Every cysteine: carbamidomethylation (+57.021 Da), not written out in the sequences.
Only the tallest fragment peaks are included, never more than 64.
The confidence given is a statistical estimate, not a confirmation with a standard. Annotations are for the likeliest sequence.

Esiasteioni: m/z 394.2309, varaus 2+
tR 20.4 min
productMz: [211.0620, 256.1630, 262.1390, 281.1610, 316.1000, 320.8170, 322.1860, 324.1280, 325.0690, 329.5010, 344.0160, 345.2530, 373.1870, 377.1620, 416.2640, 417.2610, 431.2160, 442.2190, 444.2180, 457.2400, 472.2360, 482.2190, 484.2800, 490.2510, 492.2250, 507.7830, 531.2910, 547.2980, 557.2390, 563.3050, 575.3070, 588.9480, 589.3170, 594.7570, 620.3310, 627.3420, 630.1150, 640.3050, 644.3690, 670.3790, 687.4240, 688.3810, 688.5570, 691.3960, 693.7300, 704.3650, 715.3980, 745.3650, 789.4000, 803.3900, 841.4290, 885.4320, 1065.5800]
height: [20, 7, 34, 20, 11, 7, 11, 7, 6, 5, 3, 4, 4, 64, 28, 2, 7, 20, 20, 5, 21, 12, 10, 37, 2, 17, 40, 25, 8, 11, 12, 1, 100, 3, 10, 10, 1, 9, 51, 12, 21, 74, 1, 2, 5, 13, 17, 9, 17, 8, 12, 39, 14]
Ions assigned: y2 = 262.14, y3 = 377.16, y4-H2O = 472.24, y4 = 490.25, y5 = 589.32, y6-H2O = 670.38, y6 = 688.38
Suggested sequence: VVVLDDK
Match confidence: 98%
Molecular formula: C35H62N8O12
Calculated monoisotopic mass: 786.4487 Da
Mass error: -1.9 ppm
Explained intensity: 38%
Backbone bonds with an ion: 5 of 6
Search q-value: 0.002
Order not shown by the fragments: D6-K7

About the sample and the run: The proteins underwent trypsin digestion. Spectrometer: timsTOF Pro.